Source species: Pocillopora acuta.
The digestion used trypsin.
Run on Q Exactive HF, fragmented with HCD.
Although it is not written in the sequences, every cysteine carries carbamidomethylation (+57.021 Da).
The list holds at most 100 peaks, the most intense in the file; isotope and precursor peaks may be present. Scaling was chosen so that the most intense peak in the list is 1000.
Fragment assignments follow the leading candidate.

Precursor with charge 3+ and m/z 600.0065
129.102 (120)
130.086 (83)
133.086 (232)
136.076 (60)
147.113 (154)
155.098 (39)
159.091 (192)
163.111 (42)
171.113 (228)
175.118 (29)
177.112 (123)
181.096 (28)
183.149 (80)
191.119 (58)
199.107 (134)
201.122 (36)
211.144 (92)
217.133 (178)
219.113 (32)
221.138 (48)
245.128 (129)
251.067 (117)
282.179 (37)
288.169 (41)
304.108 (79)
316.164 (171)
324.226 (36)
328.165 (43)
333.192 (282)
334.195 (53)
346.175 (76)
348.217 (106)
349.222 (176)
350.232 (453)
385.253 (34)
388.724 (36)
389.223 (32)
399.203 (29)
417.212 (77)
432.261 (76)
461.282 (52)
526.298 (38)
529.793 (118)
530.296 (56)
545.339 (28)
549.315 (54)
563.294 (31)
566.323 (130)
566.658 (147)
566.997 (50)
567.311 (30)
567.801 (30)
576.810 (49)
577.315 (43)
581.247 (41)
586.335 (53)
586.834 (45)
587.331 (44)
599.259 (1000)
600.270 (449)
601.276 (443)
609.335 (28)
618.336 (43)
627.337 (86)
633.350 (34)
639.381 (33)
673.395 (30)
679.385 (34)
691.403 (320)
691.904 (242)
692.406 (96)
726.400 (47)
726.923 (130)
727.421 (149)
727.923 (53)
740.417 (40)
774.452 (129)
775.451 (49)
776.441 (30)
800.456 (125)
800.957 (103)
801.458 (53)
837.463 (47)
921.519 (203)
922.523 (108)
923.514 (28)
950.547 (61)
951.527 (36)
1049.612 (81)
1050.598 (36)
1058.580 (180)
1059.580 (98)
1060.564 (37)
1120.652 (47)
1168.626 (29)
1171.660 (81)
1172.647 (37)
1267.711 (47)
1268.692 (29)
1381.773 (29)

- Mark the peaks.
  147.113 → y1 +K
333.192 → y2 +W
432.261 → y3 +V
545.339 → y4 +I
774.452 → y6 +TQ
921.519 → y7 +F
1058.580 → y8 +H
529.793 → y8^2+
1171.660 → y9 +L
586.335 → y9^2+
691.403 → y11^2+ +PI
726.923 → y12^2+ +A
800.456 → y13^2+ +F
566.323 → y14^3+ +P
199.107 → b2 +TP
346.175 → b3 +F
417.212 → b4 +A
627.337 → b11^2+
129.102 → y1-18
130.086 → y1-17
316.164 → y2-17
1267.711 → y10-17
181.096 → b2-18
328.165 → b3-18
399.203 → b4-18
609.335 → b6-18
618.336 → b11-18^2+
171.113 → a2
183.149 → int PI-28
191.119 → int FA-28
211.144 → int PI
217.133 → int PF-28
219.113 → int FA
245.128 → int PF
282.179 → int API
324.226 → int PIL
526.298 → int PFAPI
159.091 → imm W
334.195 → y2 13C
530.296 → y8^2+ 13C
566.658 → y14^3+ 13C
566.997 → y14^3+ 13C2
586.834 → y9^2+ 13C
587.331 → y9^2+ 13C2
691.904 → y11^2+ 13C
692.406 → y11^2+ 13C2
727.421 → y12^2+ 13C
727.923 → y12^2+ 13C2
775.451 → y6 13C
800.957 → y13^2+ 13C
801.458 → y13^2+ 13C2
922.523 → y7 13C
1059.580 → y8 13C

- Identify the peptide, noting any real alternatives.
  TPFAPILHFTQIVWK (confidence 99%)